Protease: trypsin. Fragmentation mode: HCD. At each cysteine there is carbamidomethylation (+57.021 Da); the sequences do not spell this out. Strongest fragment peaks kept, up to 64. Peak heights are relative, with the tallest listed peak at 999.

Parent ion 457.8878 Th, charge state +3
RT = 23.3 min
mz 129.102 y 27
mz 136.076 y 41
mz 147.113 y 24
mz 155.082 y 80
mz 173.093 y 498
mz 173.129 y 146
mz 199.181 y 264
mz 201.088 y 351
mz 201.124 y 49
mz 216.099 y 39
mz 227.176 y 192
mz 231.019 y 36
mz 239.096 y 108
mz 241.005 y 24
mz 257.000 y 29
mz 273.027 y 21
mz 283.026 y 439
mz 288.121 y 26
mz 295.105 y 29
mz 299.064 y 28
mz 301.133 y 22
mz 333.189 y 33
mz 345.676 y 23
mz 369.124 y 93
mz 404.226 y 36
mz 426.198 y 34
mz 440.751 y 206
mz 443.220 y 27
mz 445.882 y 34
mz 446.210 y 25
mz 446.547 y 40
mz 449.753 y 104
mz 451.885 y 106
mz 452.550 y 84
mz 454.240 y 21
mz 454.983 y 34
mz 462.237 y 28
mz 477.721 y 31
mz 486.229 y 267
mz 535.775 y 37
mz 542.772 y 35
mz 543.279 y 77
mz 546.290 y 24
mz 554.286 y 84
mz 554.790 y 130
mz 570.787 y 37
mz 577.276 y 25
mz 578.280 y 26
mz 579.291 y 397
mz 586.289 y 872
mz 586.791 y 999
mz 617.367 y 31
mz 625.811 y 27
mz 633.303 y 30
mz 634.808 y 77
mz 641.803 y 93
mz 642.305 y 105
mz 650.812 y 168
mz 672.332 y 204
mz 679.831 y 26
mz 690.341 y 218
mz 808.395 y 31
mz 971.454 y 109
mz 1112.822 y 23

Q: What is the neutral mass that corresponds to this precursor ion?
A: In daltons, 1370.642, from (m/z − 1.00728) × 3.

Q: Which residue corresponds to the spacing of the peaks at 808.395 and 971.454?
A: The two peaks differ by 163.059; this matches tyrosine (Y), residue mass 163.063.

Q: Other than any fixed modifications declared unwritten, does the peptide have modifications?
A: Yes, modified as follows: oxidation on M8.

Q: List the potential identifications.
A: {"AESIYEEM[+15.9949]KQK": "99%"}

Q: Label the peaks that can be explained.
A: {"586.791": "y9^2 M+1", "586.289": "y9^2", "173.093": "a2", "201.088": "b2", "486.229": "y7^2", "650.812": "y10^2", "971.454": "y7", "451.885": "precursor-H2O^3", "642.305": "y10-NH3^2", "641.803": "y10-H2O^2", "554.286": "y9-CH4SO^2", "136.076": "imm Y", "542.772": "y8^2", "808.395": "y6", "477.721": "y7-NH3^2", "129.102": "y1-H2O", "288.121": "b3", "577.276": "y9-H2O^2", "147.113": "y1"}

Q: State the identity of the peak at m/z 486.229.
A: You are looking at y7^2 at m/z 486.229, which corresponds to the last 7 residues (YEEMKQK), charge 2+.

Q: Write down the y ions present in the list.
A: y1, y6, y7, y8, y9 and y10.

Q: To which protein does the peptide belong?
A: Trafficking protein particle complex subunit 8 (TRAPPC8, Q9Y2L5), residues 207 to 217.

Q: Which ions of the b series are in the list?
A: b2 and b3.